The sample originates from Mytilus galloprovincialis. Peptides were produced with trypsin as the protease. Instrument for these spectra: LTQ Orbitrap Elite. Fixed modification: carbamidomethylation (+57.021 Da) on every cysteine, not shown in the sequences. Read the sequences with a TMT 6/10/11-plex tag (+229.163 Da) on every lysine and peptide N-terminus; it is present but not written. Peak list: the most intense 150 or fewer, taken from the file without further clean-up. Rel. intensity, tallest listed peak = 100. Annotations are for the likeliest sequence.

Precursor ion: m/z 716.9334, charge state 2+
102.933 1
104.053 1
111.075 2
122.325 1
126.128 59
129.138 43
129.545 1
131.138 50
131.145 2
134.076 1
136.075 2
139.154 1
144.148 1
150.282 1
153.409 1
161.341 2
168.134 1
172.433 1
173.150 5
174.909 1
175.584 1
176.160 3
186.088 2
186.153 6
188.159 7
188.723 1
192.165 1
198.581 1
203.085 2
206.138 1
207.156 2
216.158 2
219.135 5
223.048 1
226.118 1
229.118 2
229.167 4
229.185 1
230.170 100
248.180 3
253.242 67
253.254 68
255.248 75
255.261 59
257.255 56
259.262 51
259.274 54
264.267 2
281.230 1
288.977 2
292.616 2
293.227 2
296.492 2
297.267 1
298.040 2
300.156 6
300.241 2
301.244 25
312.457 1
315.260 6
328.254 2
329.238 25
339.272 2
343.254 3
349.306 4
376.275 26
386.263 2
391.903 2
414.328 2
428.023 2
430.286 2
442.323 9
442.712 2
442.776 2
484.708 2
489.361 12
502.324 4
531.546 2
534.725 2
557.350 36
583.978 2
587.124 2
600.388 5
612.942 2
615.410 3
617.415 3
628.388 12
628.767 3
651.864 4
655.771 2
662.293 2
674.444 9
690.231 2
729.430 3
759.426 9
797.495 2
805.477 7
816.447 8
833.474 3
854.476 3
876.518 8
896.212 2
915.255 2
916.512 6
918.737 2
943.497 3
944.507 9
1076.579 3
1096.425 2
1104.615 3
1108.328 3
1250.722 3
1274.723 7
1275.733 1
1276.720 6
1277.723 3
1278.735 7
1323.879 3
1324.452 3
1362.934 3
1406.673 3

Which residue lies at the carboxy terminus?
Lysine [K].

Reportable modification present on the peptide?
No, none.

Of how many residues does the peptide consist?
Its length is 9 residues.

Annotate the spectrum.
y1 at 376.275, y2 at 489.361, y3 at 617.415, y4 at 674.444, y5 at 805.477, y6 at 876.518, y8 at 1104.615, b1 at 329.238, b2 at 442.323, b3 at 557.350, b4 at 628.388, b5 at 759.426, b6 at 816.447, b7 at 944.507, y3-NH3 at 600.388, a1 at 301.244, a2 at 414.328, a7 at 916.512, internal-LDA at 300.156, imm. M at 104.053, intact tag at 230.170, tag reporter at 126.128, tag reporter at 129.138, tag reporter at 131.138, tag reporter at 131.145

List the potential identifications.
* VLDAMGQIK, firm

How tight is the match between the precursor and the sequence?
The theoretical m/z is 716.9335, which gives an error of -0.2 ppm.

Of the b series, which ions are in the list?
b1, b2, b3, b4, b5, b6 and b7.